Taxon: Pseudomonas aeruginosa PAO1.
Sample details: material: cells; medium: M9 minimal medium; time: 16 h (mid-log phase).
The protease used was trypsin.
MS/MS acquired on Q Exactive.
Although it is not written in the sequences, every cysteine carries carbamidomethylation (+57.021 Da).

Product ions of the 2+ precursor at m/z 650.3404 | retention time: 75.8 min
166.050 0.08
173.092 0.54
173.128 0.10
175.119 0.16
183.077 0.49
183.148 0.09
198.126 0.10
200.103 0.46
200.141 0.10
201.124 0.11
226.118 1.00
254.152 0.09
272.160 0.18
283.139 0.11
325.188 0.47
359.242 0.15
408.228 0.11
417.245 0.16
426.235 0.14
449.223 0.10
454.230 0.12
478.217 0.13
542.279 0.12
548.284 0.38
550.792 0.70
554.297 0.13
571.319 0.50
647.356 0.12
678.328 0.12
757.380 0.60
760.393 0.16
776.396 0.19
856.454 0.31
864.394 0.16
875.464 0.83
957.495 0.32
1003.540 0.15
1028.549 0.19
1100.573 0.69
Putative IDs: {"AQPQVEVMGNVK": "very high, 99%"}
Molecular formula: C55H94N16O18S
Precursor error: +0.8 ppm
Matched intensity: 54%
Bonds covered: 6 of 11
Order taken from the database: A1-Q2, P3-Q4, G9-K12
Fragment matches:
* 183.077 = b2-NH3
* 200.103 = b2
* 226.118 = internal-QP
* 325.188 = internal-PQV
* 417.245 = y4
* 454.230 = internal-PQVE
* 542.279 = y10-NH3++
* 548.284 = y5
* 550.792 = y10++
* 647.356 = y6
* 776.396 = y7
* 875.464 = y8
* 1100.573 = y10